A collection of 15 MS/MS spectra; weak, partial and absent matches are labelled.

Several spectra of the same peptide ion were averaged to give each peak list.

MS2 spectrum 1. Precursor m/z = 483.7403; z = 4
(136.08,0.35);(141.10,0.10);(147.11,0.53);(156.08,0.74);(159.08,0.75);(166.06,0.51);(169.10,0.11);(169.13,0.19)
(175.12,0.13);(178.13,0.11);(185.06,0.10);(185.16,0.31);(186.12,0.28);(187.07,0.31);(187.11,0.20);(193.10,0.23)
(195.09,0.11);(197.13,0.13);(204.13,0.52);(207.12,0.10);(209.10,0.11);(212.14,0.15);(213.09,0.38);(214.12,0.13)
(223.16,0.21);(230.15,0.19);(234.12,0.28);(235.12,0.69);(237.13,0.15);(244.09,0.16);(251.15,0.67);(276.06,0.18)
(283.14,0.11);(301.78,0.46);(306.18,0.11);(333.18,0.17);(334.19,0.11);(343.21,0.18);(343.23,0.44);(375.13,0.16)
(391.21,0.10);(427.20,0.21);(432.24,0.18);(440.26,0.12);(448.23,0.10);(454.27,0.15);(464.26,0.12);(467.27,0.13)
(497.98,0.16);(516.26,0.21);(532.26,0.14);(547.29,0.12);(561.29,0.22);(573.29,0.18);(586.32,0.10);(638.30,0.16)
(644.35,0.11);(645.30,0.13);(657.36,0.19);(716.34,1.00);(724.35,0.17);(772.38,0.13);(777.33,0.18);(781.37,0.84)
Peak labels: 147.11 (y1+), 276.06 (b2+), 343.23 (y3+), 375.13 (b3+), 454.27 (y4-H2O+), 532.26 (b10++), 586.32 (y5+), 638.30 (b12++), 657.36 (y6+), 772.38 (y7+)
Match: C[+57.0215]DVAHGRPVAPDANEPVK (prob. 90%)
Molecular formula: C81H130N26O27S

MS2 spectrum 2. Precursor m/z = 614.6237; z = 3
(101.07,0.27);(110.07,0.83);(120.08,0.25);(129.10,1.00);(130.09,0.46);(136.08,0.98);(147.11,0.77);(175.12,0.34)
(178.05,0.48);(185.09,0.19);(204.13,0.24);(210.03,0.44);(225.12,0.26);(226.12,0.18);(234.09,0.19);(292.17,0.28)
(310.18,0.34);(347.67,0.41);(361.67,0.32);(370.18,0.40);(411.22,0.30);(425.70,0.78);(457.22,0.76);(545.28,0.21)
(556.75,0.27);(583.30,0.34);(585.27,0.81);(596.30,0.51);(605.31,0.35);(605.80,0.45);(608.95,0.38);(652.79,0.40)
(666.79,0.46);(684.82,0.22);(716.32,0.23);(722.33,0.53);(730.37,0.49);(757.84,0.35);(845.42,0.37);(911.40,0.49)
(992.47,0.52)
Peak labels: 101.07 (imm Q), 110.07 (imm H), 120.08 (imm F), 129.10 (y1-H2O+), 130.09 (y1-NH3+), 136.08 (imm Y), 147.11 (y1+), 292.17 (y2-H2O+), 310.18 (y2+), 361.67 (b6++), 411.22 (y3+), 425.70 (b7++), 457.22 (b4+), 556.75 (b9++), 585.27 (b5+), 608.95 (precursor-NH3+++), 666.79 (b11++), 684.82 (y11-NH3++), 716.32 (b12++), 722.33 (b6+), 757.84 (b13-H2O++), 992.47 (y8+)
Match: ARNDQHQFDGYVTYK (prob. 99%)
Molecular formula: C81H116N24O26

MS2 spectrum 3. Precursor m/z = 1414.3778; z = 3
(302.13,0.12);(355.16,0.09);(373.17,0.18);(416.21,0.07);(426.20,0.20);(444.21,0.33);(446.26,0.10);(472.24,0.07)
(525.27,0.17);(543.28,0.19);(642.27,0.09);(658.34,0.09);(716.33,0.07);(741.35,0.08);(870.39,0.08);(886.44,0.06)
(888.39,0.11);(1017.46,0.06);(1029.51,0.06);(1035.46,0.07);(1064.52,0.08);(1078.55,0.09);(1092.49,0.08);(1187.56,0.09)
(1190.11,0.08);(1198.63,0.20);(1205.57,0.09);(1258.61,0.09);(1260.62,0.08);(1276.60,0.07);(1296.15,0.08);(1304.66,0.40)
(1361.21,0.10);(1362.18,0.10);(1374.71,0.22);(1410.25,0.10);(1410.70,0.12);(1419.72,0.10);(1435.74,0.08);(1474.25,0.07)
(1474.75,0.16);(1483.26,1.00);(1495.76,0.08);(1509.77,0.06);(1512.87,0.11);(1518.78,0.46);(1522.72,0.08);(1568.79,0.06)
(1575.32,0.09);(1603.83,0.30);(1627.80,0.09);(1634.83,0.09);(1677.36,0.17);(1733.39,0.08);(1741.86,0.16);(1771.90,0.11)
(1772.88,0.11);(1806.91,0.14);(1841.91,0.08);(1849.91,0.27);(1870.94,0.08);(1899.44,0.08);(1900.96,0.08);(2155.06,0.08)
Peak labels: 302.13 (b3+), 355.16 (b4-H2O+), 373.17 (b4+), 416.21 (a5+), 426.20 (b5-H2O+), 444.21 (b5+), 446.26 (y4+), 525.27 (b6-H2O+), 543.28 (b6+), 658.34 (y6+), 741.35 (b8-H2O+), 870.39 (b9-H2O+), 886.44 (y15++), 888.39 (b9+), 1017.46 (b10-H2O+), 1035.46 (b10+), 1064.52 (y9+), 1092.49 (b11+), 1187.56 (b12-H2O+), 1190.11 (y20-NH3++), 1198.63 (y20++), 1205.57 (b12+), 1258.61 (b13-H2O+), 1276.60 (b13+), 1296.15 (y22-NH3++), 1304.66 (y22++), 1361.21 (y23++), 1419.72 (y12+), 1474.25 (y25-H2O++), 1474.75 (y25-NH3++), 1483.26 (y25++), 1509.77 (y26-H2O++), 1518.78 (y26++), 1575.32 (y27++), 1603.83 (y28++), 1634.83 (y14+), 1677.36 (y29++), 1733.39 (y30-NH3++), 1741.86 (y30++), 1771.90 (y15+), 1772.88 (y15+ 13C), 1849.91 (y32++), 1870.94 (y16+), 1899.44 (y33++), 2155.06 (y18+)
Match: ATEAAVSEEFGLAPFLPDQIHFVHSQELLSRYPDLDAK (prob. 98%)
Molecular formula: C193H290N48O60

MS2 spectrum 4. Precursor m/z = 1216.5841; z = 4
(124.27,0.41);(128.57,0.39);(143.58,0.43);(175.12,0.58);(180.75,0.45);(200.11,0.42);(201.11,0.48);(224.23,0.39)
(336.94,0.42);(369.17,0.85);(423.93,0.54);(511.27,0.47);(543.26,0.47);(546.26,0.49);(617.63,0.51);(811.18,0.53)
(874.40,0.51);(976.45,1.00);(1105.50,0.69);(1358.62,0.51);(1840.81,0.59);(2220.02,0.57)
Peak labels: 143.58 (y2-H2O++), 175.12 (y1+), 369.17 (b4-H2O+), 546.26 (y5+), 976.45 (y9+), 1105.50 (y10+)
Match: DALSLTDQAIASGDGQVSTQAVSAMLGTLDDDQALSLVEAMVEANGER (prob. 60%)

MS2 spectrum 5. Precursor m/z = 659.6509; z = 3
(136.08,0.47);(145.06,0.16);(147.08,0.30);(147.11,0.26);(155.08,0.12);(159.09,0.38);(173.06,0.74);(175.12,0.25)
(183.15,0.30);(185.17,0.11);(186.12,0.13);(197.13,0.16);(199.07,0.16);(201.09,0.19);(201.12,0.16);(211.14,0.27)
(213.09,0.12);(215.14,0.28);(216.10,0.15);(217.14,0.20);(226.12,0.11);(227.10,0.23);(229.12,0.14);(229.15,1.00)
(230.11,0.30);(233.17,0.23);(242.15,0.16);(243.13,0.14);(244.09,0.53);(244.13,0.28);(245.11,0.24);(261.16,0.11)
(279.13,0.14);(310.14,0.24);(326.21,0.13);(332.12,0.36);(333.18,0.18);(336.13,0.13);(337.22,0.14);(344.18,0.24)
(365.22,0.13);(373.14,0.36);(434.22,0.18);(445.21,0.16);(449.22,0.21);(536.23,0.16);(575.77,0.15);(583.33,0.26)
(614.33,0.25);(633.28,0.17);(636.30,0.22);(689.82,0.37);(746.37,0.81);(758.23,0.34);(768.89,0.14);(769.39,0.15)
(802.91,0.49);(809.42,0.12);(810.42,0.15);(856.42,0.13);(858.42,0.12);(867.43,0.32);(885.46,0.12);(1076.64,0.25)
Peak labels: 145.06 (a2+), 147.11 (y1+), 159.09 (imm W), 173.06 (b2+), 216.10 (a3+), 230.11 (int. ATG), 244.09 (b3+), 244.13 (y5-H2O++), 310.14 (y6-NH3++), 333.18 (y3+), 373.14 (b4+), 434.22 (y4+), 575.77 (y10++), 633.28 (y11++), 636.30 (y6+), 689.82 (y12++), 746.37 (y13++), 802.91 (y14++), 858.42 (y15-H2O++), 867.43 (y15++)
Match: DGAEILIDRGWDMATGEK (prob. 99%)
Molecular formula: C84H133N23O30S

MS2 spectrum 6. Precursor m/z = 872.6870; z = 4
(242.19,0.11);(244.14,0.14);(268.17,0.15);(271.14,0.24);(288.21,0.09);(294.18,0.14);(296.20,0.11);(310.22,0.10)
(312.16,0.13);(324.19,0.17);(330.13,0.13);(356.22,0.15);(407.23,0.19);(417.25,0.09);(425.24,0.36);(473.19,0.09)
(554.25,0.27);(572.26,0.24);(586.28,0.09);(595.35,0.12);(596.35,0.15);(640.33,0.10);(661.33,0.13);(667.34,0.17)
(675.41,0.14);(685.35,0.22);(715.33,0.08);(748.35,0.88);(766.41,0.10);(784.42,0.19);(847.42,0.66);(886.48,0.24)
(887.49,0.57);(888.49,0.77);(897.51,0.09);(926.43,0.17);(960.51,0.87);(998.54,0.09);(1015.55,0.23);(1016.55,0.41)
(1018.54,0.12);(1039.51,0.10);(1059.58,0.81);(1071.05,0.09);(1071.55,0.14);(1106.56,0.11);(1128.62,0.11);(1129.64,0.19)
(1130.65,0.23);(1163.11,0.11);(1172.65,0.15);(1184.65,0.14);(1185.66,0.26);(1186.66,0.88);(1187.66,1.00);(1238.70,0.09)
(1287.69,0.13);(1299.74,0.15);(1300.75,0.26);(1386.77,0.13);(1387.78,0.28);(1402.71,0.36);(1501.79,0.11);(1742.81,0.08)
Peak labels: 288.21 (y2+), 330.13 (int. VDD), 417.25 (y3+), 661.33 (y5+), 748.35 (y6+), 847.42 (y7+), 960.51 (y8+), 1059.58 (y9+), 1287.69 (y11+), 1402.71 (y12+), 1501.79 (y13+)
Match: C[+39.9949]DVSRPGN[+0.9840]LTYEIVRELVDDIVLVSEDEIR (prob. 85%)

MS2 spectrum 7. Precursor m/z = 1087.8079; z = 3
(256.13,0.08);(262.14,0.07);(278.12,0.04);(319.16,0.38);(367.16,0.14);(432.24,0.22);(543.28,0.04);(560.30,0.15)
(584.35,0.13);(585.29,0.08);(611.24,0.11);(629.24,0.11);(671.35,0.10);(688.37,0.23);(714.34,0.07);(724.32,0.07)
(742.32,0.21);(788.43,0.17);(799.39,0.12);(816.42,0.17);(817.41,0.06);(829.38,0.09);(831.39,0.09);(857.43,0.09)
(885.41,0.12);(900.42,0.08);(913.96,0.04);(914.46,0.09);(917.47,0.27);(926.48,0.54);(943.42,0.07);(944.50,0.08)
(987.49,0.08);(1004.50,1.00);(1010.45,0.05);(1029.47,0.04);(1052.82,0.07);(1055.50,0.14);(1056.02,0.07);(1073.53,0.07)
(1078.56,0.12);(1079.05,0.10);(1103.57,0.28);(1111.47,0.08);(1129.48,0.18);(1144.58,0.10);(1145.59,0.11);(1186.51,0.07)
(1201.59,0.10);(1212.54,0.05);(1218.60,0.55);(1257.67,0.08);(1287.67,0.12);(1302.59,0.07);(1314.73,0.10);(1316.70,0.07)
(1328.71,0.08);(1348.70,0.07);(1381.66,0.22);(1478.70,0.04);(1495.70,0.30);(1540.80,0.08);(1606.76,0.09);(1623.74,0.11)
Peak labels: 256.13 (int. PGT), 262.14 (y2+), 278.12 (int. NY), 319.16 (y3+), 432.24 (y4+), 543.28 (y5-NH3+), 560.30 (y5+), 585.29 (int. PGTEIS), 611.24 (b6-H2O+), 629.24 (b6+), 671.35 (y6-NH3+), 688.37 (y6+), 714.34 (a7+), 724.32 (b7-H2O+), 742.32 (b7+), 799.39 (y7-NH3+), 816.42 (y7+), 817.41 (y7+ 13C), 829.38 (b8+), 885.41 (y15-NH3++), 900.42 (y8-NH3+), 917.47 (y8+), 943.42 (b10+), 987.49 (y9-NH3+), 1004.50 (y9+), 1029.47 (y18-H2O++), 1103.57 (y10+), 1111.47 (b11-H2O+), 1129.48 (b11+), 1186.51 (b12+), 1201.59 (y11-NH3+), 1218.60 (y11+), 1381.66 (y12+), 1478.70 (y13-NH3+), 1495.70 (y13+), 1606.76 (y14-NH3+), 1623.74 (y14+)
Match: DEPGTEISGGWGSN[+0.9840]SYQNYDVSTQQQLGDK (prob. 98%)
Molecular formula: C137H201N37O56

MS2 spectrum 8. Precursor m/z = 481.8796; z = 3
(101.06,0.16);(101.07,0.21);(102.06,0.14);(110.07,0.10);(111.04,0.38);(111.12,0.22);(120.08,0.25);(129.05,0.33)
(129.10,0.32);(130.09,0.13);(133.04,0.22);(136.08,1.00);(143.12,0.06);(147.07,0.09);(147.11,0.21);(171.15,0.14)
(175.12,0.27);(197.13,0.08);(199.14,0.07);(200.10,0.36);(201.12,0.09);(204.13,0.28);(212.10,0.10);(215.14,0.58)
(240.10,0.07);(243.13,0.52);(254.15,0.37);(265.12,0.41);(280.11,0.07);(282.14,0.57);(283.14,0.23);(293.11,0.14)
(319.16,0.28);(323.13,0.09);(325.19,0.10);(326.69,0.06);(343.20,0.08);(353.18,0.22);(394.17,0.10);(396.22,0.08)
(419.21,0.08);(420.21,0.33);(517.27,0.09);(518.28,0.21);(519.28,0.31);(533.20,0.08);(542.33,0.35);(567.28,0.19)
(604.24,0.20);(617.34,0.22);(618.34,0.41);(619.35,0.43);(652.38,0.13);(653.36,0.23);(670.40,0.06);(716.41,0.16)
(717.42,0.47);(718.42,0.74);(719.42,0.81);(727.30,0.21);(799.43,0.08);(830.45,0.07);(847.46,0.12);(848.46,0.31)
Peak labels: 102.06 (imm E), 120.08 (imm F), 129.10 (y1-H2O+), 130.09 (y1-NH3+), 133.04 (imm C(cam)), 147.11 (y1+), 204.13 (y2+), 319.16 (y3+), 420.21 (y4+), 533.20 (b4+), 567.28 (y5+), 604.24 (b5+), 727.30 (y6+)
Match: DKEC[+57.0215]ALC[+57.0215]FTN[+0.9840]GK (prob. 90%)
Molecular formula: C59H94N16O22S2

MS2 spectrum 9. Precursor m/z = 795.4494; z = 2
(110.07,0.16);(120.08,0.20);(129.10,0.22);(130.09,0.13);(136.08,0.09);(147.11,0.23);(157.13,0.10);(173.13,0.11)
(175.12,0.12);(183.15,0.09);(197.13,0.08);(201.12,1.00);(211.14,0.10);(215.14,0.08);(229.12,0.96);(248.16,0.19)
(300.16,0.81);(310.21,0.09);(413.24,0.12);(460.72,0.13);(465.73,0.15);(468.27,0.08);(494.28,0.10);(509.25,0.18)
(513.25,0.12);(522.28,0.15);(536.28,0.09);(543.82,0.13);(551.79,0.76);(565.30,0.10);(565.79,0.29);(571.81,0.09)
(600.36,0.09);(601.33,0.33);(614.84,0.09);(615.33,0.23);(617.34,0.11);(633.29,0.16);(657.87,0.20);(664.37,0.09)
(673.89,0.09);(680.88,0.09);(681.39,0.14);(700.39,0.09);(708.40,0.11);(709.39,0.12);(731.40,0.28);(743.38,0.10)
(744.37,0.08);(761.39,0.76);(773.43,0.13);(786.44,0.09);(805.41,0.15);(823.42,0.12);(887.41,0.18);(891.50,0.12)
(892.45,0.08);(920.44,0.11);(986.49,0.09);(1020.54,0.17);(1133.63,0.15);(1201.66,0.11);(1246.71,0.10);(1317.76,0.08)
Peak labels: 129.10 (y1-H2O+), 130.09 (y1-NH3+), 147.11 (y1+), 201.12 (a2+), 229.12 (b2+), 248.16 (y2+), 300.16 (b3+), 310.21 (int. PLV), 413.24 (b4+), 681.39 (y12++), 786.44 (precursor-H2O++), 892.45 (a8+), 920.44 (b8+)
Match: DLALIEINPLVITK with a potassium ion in place of a proton (+37.956 Da); the site is not settled (prob. 90%)

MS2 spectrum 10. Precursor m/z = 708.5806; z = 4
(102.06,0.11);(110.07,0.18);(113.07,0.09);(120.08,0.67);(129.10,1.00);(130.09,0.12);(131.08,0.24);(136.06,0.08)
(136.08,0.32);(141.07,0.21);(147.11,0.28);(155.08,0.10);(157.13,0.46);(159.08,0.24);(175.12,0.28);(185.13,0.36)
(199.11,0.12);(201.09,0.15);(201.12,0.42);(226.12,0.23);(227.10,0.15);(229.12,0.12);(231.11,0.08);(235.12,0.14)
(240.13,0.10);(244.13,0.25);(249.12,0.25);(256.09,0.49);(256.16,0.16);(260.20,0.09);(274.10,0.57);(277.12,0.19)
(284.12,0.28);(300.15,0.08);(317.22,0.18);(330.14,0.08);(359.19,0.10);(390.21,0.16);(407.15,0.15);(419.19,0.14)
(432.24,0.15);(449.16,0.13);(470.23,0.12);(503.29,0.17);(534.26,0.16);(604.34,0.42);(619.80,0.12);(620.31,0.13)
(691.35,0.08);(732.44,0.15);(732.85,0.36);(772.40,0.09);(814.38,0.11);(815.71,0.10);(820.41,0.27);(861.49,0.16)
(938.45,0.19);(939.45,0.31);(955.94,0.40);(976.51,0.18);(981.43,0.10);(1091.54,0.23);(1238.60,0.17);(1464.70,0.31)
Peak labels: 102.06 (imm E), 120.08 (imm F), 131.08 (a2+), 136.08 (imm Y), 141.07 (b2-H2O+), 155.08 (int. PG), 159.08 (b2+), 175.12 (y1+), 199.11 (int. PE-CO), 201.12 (int. LS), 227.10 (int. PE), 229.12 (int. DL), 244.13 (int. DK), 249.12 (int. EF-CO), 256.09 (b3-H2O+), 274.10 (b3+), 277.12 (int. EF), 284.12 (int. PGE), 359.19 (int. EKT), 390.21 (y3+), 407.15 (int. SGFD), 503.29 (y4+), 604.34 (y5+), 619.80 (y10++), 620.31 (y10++ 13C), 732.44 (y6+), 814.38 (y13++), 815.71 (y21+++), 861.49 (y7+), 955.94 (y16++), 976.51 (y8+), 1091.54 (y9+), 1238.60 (y10+)
Match: ASDLSGFDKPGEYPEFDDEKTLSQR (prob. 99%)
Molecular formula: C123H183N31O46

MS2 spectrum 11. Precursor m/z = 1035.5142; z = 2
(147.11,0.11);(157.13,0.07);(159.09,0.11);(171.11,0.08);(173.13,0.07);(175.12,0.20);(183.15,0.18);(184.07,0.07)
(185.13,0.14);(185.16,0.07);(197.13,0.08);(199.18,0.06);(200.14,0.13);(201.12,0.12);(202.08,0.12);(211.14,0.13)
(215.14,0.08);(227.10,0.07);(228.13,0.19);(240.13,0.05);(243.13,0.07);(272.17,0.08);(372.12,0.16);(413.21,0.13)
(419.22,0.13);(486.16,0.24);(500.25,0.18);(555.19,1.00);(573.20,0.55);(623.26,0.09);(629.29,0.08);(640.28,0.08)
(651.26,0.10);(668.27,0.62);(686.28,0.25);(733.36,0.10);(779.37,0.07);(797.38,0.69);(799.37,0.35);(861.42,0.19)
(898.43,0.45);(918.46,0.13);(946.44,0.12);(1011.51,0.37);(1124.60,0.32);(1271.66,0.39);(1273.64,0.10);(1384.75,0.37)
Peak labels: 147.11 (y1+), 173.13 (int. SI-CO), 184.07 (int. NS-H2O), 197.13 (int. LT-H2O), 200.14 (int. LN-CO), 201.12 (int. SI), 202.08 (int. NS), 215.14 (int. LT), 228.13 (int. LN), 372.12 (b3+), 413.21 (y3+), 486.16 (b4+), 500.25 (y4+), 555.19 (b5-H2O+), 573.20 (b5+), 629.29 (y5+), 668.27 (b6-H2O+), 686.28 (b6+), 779.37 (y7-H2O+), 797.38 (y7+), 799.37 (b7+), 898.43 (y8+), 946.44 (b8+), 1011.51 (y9+), 1124.60 (y10+), 1271.66 (y11+), 1273.64 (b11+), 1384.75 (y12+)
Match: C[+39.9949]DLNSILFLLTPAESHEK (prob. 99%)

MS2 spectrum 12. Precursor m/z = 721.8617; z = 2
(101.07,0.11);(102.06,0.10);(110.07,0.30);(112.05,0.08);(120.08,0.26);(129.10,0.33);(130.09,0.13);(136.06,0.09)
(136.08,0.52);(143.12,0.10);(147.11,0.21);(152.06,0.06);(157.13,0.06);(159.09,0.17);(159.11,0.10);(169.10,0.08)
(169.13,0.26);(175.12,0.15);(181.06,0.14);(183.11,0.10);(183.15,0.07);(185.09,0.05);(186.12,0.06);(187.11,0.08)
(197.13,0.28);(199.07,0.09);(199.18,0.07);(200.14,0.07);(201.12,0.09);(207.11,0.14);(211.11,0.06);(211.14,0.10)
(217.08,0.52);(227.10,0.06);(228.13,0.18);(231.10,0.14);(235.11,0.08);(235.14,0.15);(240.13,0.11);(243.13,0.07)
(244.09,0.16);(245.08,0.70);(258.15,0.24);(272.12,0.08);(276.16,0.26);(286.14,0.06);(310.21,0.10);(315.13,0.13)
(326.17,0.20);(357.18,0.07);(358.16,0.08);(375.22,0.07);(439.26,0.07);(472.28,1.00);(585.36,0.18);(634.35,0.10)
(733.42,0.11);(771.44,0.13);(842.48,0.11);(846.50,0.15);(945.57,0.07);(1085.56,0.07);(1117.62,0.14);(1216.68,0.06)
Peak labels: 101.07 (imm Q), 102.06 (imm E), 129.10 (y1-H2O+), 130.09 (y1-NH3+), 147.11 (y1+), 159.09 (imm W), 217.08 (a2+), 245.08 (b2+), 258.15 (y2-H2O+), 276.16 (y2+), 310.21 (int. LPV), 315.13 (int. DQA), 326.17 (int. PVE), 357.18 (int. LDQ), 358.16 (b3+), 375.22 (y3+), 439.26 (int. LPVE), 472.28 (y4+), 585.36 (y5+), 771.44 (y6+), 842.48 (y7+), 1085.56 (y9+)
Match: DELDQAWLPVEK (prob. 99%)
Molecular formula: C65H99N15O22

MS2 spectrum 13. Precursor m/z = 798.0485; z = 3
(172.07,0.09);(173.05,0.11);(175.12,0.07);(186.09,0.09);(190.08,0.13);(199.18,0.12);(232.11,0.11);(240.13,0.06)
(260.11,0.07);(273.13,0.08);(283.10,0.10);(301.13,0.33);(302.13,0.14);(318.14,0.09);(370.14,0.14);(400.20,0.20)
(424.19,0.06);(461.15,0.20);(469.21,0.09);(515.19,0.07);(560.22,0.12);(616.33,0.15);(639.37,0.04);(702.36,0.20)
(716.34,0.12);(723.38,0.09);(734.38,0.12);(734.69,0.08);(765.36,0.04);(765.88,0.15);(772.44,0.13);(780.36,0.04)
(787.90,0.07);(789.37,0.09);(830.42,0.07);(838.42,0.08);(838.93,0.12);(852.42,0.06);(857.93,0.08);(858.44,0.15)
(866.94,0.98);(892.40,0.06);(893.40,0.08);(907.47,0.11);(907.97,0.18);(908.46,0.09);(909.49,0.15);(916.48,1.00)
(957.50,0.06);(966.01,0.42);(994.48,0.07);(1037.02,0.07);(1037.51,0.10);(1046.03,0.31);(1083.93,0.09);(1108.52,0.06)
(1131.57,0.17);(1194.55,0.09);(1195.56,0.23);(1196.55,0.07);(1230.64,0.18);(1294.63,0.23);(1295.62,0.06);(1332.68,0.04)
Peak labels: 173.05 (b2+), 186.09 (int. NA), 232.11 (int. C[+57.0215]V-CO), 260.11 (int. C[+57.0215]V), 616.33 (y6+), 723.38 (y13++), 772.44 (y7+), 787.90 (y14++), 838.42 (y15++), 838.93 (y15++ 13C), 857.93 (y16-H2O++), 858.44 (y16-NH3++), 866.94 (y16++), 907.47 (y17-H2O++), 907.97 (y17-NH3++), 909.49 (y8+), 916.48 (y17++), 957.50 (y18-NH3++), 966.01 (y18++), 1037.02 (y19-H2O++), 1037.51 (y19-NH3++), 1046.03 (y19++), 1332.68 (y12+)
Match: DGQ[+0.9840]C[+57.0215]VVGTELNATHHRPVSEGK (prob. 90%); else DGQC[+57.0215]VVGTELN[+0.9840]ATHHRPVSEGK (prob. 5%)
Molecular formula: C98H158N32O36S

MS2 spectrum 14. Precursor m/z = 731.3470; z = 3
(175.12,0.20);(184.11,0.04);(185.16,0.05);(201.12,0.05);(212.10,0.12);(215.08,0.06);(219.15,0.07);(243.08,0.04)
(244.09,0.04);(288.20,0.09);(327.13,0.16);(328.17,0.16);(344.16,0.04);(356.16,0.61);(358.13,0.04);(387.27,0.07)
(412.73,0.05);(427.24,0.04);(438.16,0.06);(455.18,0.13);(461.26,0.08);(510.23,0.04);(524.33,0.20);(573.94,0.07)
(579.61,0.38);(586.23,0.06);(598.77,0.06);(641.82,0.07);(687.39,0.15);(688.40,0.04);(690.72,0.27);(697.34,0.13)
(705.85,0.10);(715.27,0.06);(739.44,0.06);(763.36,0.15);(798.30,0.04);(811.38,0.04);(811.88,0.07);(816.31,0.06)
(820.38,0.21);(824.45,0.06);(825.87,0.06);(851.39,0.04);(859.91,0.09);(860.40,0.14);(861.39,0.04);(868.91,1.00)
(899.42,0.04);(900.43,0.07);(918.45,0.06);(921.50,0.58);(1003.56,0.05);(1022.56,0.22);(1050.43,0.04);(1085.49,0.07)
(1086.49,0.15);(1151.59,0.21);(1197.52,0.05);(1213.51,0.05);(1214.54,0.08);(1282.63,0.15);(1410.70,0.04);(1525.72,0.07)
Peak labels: 175.12 (y1+), 215.08 (a2+), 243.08 (b2+), 244.09 (int. DQ), 288.20 (y2+), 328.17 (a3+), 356.16 (b3+), 387.27 (y3+), 412.73 (y6++), 461.26 (y7++), 524.33 (y4+), 641.82 (y10++), 687.39 (y5+), 688.40 (y5+ 13C), 697.34 (y11-NH3++), 705.85 (y11++), 763.36 (y12++), 824.45 (y6+), 860.40 (y14-H2O++), 921.50 (y7+), 1151.59 (y9+), 1282.63 (y10+), 1410.70 (y11+), 1525.72 (y12+)
Match: C[+39.9949]VIVPN[+0.9840]DQMETPHYHVLR (prob. 99%)

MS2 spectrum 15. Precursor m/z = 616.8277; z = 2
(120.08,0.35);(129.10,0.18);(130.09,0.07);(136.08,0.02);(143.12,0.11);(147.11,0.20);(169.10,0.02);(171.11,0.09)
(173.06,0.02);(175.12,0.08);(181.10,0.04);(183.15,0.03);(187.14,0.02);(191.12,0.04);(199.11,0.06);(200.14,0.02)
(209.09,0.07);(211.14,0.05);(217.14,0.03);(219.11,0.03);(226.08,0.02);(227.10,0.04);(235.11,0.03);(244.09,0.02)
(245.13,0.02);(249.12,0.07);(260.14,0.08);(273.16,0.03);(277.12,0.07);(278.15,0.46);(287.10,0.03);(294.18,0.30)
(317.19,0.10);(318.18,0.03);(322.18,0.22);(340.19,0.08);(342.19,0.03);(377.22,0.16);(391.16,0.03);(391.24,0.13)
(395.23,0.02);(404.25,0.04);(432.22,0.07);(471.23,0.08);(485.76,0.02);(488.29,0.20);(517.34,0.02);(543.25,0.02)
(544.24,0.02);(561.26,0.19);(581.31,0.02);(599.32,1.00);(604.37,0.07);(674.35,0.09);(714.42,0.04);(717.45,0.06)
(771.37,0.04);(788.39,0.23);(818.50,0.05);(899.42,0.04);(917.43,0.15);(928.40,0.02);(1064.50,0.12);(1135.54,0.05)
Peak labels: 129.10 (y1-H2O+), 130.09 (y1-NH3+), 147.11 (y1+), 173.06 (b2+), 287.10 (b3+), 404.25 (y4+), 517.34 (y5+), 604.37 (y6+), 717.45 (y7+), 818.50 (y8+), 899.42 (b9-NH3+)
Match: DGNQTISLSGLK (prob. 90%)
Molecular formula: C51H89N15O20

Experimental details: The sample is from Escherichia coli. Fragmentation = HCD.